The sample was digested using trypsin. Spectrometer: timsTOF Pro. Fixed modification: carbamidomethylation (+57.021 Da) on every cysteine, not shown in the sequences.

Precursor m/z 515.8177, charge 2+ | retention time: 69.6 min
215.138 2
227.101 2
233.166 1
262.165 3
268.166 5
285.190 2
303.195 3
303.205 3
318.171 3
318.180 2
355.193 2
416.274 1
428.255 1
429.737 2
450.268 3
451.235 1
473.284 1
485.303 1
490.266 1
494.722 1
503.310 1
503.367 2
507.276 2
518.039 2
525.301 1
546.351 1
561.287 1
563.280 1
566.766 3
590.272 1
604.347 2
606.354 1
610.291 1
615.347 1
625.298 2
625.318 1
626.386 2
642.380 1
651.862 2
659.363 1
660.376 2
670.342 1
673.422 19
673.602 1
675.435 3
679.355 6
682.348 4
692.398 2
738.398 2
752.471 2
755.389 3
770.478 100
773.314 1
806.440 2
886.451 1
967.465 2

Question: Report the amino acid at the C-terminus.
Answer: Lysine (K)

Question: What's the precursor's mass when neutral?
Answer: 1029.621 Da [(m/z − 1.00728) × 2].

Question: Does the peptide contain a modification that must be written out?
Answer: No, there is none to report.

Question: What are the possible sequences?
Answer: {"FLPGISIGVK": "secure"}

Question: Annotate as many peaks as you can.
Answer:
- 233.166: a2
- 268.166: int. LPG
- 285.190: y3-H2O
- 303.205: y3
- 485.303: y5-H2O
- 503.310: y5
- 525.301: int. PGISIG
- 615.347: b6
- 673.422: y7
- 752.471: y8-H2O
- 770.478: y8

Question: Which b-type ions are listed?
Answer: b6.

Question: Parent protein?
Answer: PKD domain-containing protein (SAMN05444388_101678, A0A1M5H2U2), residues 459 to 468.

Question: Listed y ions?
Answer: y3, y5, y7 and y8.